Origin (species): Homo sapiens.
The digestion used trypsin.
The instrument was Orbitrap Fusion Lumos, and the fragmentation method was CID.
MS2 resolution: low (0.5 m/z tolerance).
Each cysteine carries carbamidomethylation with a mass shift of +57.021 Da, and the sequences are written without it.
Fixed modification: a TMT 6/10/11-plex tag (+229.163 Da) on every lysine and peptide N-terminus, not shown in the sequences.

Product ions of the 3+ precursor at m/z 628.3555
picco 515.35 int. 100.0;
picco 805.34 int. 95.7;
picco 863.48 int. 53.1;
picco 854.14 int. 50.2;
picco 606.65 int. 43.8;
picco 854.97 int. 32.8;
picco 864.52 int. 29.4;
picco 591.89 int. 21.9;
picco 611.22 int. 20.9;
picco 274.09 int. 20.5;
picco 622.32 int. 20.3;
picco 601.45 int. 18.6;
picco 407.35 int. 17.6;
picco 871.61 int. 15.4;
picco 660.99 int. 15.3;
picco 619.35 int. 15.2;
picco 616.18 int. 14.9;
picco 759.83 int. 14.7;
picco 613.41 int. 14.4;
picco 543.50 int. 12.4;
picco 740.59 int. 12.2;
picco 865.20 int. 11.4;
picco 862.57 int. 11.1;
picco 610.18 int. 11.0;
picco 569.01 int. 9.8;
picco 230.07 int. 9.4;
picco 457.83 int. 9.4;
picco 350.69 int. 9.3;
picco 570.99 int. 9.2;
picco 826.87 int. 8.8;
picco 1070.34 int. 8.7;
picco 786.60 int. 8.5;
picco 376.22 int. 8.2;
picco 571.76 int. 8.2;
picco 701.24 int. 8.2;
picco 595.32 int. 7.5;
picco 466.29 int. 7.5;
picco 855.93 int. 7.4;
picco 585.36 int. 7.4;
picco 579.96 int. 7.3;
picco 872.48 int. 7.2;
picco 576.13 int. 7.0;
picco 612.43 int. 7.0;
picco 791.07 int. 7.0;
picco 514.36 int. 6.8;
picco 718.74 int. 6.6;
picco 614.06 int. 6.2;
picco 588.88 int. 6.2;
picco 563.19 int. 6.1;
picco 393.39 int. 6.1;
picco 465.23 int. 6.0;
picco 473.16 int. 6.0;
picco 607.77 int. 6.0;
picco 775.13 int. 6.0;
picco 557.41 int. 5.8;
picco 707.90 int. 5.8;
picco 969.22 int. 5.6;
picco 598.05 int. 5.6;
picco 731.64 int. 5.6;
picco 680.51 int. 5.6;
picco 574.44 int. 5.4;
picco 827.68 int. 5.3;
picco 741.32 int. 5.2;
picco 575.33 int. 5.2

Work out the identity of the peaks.
274.09 [y(2) +VR] | 563.19 [y(4) +CE] | 854.14 [y(7) +GYA] | 969.22 [y(8) +D] | 1070.34 [y(9) +T] | 350.69 [b(2)(2+) +KL] | 407.35 [b(3)(2+) +L] | 457.83 [b(4)(2+) +T] | 515.35 [b(5)(2+) +D] | 660.99 [b(8)(2+) +GYA] | 805.34 [b(10)(2+) +CE] | 622.32 [prec-18(3+)]

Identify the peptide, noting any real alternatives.
1. KLLTDGYACEVR	very high

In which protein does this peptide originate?
NF-kappa-B-repressing factor (NKRF, O15226), residues 234 to 245.

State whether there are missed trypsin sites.
The peptide has 1, after K1.